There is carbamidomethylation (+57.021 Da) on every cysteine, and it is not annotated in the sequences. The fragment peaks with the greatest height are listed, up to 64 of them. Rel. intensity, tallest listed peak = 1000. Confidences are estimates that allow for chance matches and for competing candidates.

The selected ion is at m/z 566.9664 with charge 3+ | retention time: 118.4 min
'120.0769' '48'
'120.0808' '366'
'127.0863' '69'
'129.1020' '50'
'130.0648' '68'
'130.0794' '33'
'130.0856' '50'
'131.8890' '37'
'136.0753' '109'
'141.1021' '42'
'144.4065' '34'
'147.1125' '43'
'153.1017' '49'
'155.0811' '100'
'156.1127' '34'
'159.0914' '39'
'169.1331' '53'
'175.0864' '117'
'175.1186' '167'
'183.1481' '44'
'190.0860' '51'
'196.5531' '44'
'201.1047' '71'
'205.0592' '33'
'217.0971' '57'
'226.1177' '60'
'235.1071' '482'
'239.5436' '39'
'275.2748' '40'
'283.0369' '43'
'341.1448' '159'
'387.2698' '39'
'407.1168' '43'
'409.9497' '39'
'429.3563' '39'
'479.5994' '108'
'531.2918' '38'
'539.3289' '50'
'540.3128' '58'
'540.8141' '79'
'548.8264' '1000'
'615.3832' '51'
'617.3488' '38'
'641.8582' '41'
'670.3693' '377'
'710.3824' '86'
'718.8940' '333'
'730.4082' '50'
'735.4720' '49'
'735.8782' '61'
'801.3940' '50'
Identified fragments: 175.1186 (y1 +R); 387.2698 (y3 +VL); 615.3832 (y5 +VE); 730.4082 (y6 +D); 548.8264 (y9++ +PLR); 641.8582 (y11++ +AD); 670.3693 (y12++ +G); 718.8940 (y13++ +P); 479.5994 (y13+++); 540.3128 (y9-NH3++); 710.3824 (y13-NH3++); 235.1071 (a2); 127.0863 (int(PG-CO)); 155.0811 (int(PG)); 226.1177 (int(PGA)); 341.1448 (int(PGAD)); 120.0808 (Imm-F)
Putative IDs: {"DFPGADPLRDVEVLR": "99%"}
Calculated mass: 1697.8737 Da
Intensity explained: 67%
Protein match: Annexin (LOC115571266, A0A671XDR7)
Location: 206-220
Organism: Sparus aurata
Observed mass: 1697.877 Da
Order not shown by the fragments: D1-F2, A5-D6, P7-R9, V11-E12, V13-L14

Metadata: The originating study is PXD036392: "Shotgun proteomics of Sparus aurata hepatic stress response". Sampled organism(s): Sparus aurata. Label-free shotgun proteomics of gilthead seabream liver to characterise the hepatic stress response. Three separate trials (overcrowding, repeated net handling with air exposure, and hypoxia) each compared a control group with a challenged group in triplicate tanks, with two fish sampled per tank. Sample conditions: material: liver; trial: net handling; time: 45 days. The protease used was trypsin. For these measurements the instrument was Q Exactive.